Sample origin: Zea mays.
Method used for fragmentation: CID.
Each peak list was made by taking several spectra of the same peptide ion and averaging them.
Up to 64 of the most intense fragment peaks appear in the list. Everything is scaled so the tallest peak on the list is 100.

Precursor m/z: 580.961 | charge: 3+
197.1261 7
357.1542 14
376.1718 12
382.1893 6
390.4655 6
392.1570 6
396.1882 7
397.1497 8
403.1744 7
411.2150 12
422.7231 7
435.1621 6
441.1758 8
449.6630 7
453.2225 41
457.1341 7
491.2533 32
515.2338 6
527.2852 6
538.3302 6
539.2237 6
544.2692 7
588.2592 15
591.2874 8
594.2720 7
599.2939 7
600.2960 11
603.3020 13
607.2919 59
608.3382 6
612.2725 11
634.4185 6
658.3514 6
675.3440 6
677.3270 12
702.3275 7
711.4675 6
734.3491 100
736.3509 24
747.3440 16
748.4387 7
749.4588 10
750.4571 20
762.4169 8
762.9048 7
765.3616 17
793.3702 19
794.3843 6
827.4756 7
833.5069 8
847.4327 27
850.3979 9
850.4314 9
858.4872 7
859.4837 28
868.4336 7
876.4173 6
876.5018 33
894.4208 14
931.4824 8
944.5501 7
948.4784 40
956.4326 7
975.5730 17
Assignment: HIMAPGWTLGWSWAK
Probability: 0.99
PTMs: none; Order not shown by the fragments: H1-M3, P5-G6, S12-K15
Peak labels:
491.2533,y_4
677.3270,y_5
734.3491,y_6
847.4327,y_7
948.4784,y_8
382.1893,b_3
453.2225,b_4
607.2919,b_6
793.3702,b_7
894.4208,b_8
357.1542,internal MAPG
794.3843,b_7 isotope